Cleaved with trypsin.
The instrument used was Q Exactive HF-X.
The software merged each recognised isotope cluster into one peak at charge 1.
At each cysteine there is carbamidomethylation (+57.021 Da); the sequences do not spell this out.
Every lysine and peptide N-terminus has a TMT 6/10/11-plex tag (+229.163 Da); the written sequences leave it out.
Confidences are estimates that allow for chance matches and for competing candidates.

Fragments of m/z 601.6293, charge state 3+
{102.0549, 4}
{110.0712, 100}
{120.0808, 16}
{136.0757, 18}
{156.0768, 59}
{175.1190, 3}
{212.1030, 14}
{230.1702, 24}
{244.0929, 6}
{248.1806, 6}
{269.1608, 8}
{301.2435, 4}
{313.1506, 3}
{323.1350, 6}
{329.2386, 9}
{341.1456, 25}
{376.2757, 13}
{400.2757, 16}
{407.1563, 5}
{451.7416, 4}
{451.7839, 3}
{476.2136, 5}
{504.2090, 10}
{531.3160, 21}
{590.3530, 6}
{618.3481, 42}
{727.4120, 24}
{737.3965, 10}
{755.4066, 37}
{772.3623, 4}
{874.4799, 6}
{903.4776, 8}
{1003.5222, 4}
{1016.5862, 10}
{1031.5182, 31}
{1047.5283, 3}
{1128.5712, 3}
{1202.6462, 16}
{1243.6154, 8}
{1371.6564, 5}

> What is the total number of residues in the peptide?
It contains 13 residues.

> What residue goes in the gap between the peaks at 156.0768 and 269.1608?
The spacing comes out at 113.0840. That corresponds to leucine or isoleucine (L/I), residue mass 113.0841.

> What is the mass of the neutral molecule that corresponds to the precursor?
1801.866 Da, the result of (m/z minus 1.00728) times 3.

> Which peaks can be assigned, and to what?
- 110.0712: Imm-H
- 156.0768: y1
- 618.3481: b4
- 755.4066: b5
- 1031.5182: b7
- 341.1456: internal EPN
- 727.4120: a5
- 230.1702: whole tag
- 531.3160: b3
- 136.0757: Imm-Y
- 400.2757: b2
- 120.0808: Imm-F
- 212.1030: internal PN
- 504.2090: internal PNEY
- 737.3965: b5-18
- 329.2386: b1
- 269.1608: y2
- 590.3530: a4
- 244.0929: internal NE
- 323.1350: internal EPN-18
- 1371.6564: b10
- 407.1563: internal NEY
- 1003.5222: a7
- 772.3623: y6
- 451.7416: b6^2
- 301.2435: a1
- 102.0549: Imm-E
- 1128.5712: b8

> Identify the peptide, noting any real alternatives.
VAMSHFEPNEYIH
Est. probability: 0.99

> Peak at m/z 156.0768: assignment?
The annotation at m/z 156.0768 is y1, which stands for the last residue (H), charge 1+.